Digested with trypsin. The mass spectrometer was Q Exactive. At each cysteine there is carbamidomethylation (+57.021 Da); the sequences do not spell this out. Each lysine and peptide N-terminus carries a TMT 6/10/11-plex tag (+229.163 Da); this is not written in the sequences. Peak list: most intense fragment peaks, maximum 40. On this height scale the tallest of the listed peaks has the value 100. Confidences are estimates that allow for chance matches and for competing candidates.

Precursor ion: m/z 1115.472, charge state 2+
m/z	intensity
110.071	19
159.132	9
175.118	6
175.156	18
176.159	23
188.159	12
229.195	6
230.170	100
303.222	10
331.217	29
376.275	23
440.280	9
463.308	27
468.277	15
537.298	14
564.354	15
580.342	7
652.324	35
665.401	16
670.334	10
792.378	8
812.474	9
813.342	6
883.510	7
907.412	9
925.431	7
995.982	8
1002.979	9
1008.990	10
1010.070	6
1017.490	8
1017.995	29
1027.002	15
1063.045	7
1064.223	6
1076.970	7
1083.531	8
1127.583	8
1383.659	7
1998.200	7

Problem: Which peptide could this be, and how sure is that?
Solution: THS[+79.9663]DAS[+79.9663]DDEAFTTSK - secure, 99%

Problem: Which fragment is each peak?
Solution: 376.275 is y1 | 463.308 is y2 | 564.354 is y3 | 665.401 is y4 | 812.474 is y5 | 883.510 is y6 | 1127.583 is y8 | 331.217 is b1 | 468.277 is b2 | 537.298 is b3-H3PO4 | 652.324 is b4-H3PO4 | 303.222 is a1 | 440.280 is a2 | 110.071 is imm. H | 230.170 is intact tag

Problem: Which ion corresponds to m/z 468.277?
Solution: Ion: b2. m/z: 468.277. Corresponds to the first 2 residues (TH), charge 1+.

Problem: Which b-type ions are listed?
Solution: b1 and b2.